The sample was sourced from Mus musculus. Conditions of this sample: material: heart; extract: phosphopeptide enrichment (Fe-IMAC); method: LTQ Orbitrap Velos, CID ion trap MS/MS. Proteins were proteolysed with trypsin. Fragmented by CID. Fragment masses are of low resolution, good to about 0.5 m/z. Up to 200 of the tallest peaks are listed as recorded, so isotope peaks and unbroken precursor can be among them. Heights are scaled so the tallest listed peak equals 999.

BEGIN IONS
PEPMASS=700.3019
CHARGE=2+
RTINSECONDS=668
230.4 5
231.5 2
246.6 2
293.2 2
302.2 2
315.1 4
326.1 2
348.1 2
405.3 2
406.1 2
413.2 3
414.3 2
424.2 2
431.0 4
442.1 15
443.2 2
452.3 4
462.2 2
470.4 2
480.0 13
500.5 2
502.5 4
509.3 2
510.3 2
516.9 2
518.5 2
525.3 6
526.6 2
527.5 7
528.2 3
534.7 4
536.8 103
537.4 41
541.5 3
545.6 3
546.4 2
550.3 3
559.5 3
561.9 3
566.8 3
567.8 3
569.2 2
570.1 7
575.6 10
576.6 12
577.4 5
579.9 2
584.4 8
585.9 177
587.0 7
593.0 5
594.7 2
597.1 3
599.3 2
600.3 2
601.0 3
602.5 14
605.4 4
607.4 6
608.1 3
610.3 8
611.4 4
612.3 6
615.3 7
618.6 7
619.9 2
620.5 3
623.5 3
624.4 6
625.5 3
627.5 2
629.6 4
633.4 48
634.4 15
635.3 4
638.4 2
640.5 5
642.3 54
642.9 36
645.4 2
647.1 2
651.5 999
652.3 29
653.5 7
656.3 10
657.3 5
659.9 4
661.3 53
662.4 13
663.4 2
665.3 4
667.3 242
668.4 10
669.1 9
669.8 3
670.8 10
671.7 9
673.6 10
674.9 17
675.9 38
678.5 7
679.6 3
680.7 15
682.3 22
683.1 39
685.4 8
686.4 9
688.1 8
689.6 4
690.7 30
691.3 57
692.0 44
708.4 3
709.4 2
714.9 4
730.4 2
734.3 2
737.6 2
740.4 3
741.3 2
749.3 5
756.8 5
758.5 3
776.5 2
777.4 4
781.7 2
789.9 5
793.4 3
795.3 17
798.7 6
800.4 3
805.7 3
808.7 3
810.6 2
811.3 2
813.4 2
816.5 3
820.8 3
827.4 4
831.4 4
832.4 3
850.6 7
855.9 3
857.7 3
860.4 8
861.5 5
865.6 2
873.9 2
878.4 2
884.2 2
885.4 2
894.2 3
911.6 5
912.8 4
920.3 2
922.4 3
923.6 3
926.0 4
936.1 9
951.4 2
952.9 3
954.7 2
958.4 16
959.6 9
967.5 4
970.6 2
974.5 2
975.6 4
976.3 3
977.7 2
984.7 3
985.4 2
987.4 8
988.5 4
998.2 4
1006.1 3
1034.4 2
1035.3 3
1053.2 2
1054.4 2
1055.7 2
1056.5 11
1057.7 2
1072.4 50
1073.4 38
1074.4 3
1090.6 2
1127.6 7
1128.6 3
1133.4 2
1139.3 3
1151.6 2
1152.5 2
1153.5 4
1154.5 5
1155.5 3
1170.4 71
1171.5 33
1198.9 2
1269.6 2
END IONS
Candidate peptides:
1) TKPDYSTGHS(ph)AR (confidence 0.65)
2) TKPDYST(ph)GHSAR (confidence 0.20)
3) TKPDYS(ph)TGHSAR (confidence 0.15)
These differ only in where the modification sits.
Taxon: Mus musculus
Neutral mass: 1398.589 Da
Fragment annotation for the leading candidate:
y10-H3PO4++: 536.8
y10++: 585.9
p-H3PO4++: 651.5
y10-H3PO4: 1072.4
y10: 1170.4
y10 isotope: 1171.5